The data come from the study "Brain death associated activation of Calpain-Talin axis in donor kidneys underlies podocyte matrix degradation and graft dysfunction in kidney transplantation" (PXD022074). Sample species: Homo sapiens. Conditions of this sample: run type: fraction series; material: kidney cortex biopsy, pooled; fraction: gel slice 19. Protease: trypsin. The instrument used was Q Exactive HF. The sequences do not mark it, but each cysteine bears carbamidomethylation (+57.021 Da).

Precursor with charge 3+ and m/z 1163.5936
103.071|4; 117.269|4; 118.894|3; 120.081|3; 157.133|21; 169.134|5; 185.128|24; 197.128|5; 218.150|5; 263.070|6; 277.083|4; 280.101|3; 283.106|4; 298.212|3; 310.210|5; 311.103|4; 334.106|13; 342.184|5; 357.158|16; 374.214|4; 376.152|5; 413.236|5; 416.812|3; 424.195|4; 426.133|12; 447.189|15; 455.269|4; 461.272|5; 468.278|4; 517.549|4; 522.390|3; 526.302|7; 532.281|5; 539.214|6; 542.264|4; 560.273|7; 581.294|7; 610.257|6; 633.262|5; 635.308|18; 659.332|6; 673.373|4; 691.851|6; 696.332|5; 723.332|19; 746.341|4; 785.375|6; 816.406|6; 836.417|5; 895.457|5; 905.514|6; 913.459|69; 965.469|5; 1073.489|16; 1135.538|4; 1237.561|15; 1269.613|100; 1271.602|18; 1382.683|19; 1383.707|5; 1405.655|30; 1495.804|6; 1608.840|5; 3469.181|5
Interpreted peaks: [(157.13, "a2"), (169.13, "internal PV-CO"), (185.13, "b2"), (197.13, "internal PV"), (218.15, "y2"), (263.07, "internal DM[Oxidation]"), (277.08, "internal EM[Oxidation]"), (298.21, "b3"), (310.21, "internal LPV"), (311.10, "internal M[Oxidation]Y"), (334.11, "internal GEM[Oxidation]"), (357.16, "internal PVC"), (376.15, "internal IDM[Oxidation]"), (413.24, "b4"), (426.13, "internal DM[Oxidation]Y"), (447.19, "internal LGEM[Oxidation]"), (461.27, "y4"), (532.28, "a5"), (539.21, "internal IDM[Oxidation]Y"), (542.26, "b5-H2O"), (560.27, "b5"), (581.29, "internal PPEEK"), (635.31, "y11 2+"), (659.33, "b6-CH4SO"), (691.85, "y12 2+"), (723.33, "b6"), (816.41, "y7"), (836.42, "b7"), (895.46, "y8-H2O"), (913.46, "y8"), (965.47, "b8"), (1073.49, "y9"), (1269.61, "y11"), (1382.68, "y12"), (1383.71, "y25 2+"), (1495.80, "y13"), (1608.84, "y14")]
Peptide matches: {"ALIDM[Oxidation]YIEGIADLGEM[Oxidation]ILLLPVCPPEEKDAK": "very high"}
Monoisotopic mass: 3487.7540 Da; Precursor mass error: +1.4 ppm; Share of listed intensity explained: 74%; Backbone bonds with an ion: 16 of 30; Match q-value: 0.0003; Protein: Glutathione S-transferase A1 (GSTA1, P08263); Residues: 90-120; Species: Homo sapiens; Precursor neutral mass: 3487.759 Da; Stretches of unproven order: A1-L2, G9-I17, P21-V22, P25-E27, K28-D29, A30-K31